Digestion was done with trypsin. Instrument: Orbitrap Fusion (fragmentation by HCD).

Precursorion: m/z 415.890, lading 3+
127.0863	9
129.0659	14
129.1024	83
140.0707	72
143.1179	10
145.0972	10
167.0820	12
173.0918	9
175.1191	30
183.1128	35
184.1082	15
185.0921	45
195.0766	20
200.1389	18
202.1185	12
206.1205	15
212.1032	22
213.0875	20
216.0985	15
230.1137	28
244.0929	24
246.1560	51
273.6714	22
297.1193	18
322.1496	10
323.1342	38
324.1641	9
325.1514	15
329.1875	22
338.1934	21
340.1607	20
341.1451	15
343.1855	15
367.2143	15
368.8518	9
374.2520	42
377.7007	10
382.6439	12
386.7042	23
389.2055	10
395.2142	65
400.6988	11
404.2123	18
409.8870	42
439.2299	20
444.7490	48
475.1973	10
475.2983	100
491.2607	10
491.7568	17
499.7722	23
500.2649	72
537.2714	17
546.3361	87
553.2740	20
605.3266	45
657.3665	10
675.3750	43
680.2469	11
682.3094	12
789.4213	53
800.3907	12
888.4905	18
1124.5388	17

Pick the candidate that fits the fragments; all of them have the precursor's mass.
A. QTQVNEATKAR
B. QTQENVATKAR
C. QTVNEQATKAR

A.

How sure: 0.99
Identified fragments: [(145.0972, "int. AT-CO"), (173.0918, "int. AT"), (175.1191, "y1"), (200.1389, "int. KA"), (202.1185, "a2"), (212.1032, "b2-H2O"), (213.0875, "b2-NH3"), (216.0985, "int. NE-CO"), (230.1137, "b2"), (244.0929, "int. NE"), (246.1560, "y2"), (273.6714, "y5^2+"), (329.1875, "y6-H2O^2+"), (338.1934, "y6^2+"), (340.1607, "b3-H2O"), (341.1451, "b3-NH3"), (374.2520, "y3"), (386.7042, "y7-NH3^2+"), (395.2142, "y7^2+"), (409.8870, "precursor-H2O^3+"), (439.2299, "b4-H2O"), (444.7490, "y8^2+"), (475.2983, "y4"), (491.7568, "b9-H2O^2+"), (499.7722, "y9-H2O^2+"), (500.2649, "y9-NH3^2+"), (546.3361, "y5"), (553.2740, "b5-H2O"), (657.3665, "y6-H2O"), (675.3750, "y6"), (682.3094, "b6-H2O"), (789.4213, "y7"), (888.4905, "y8")]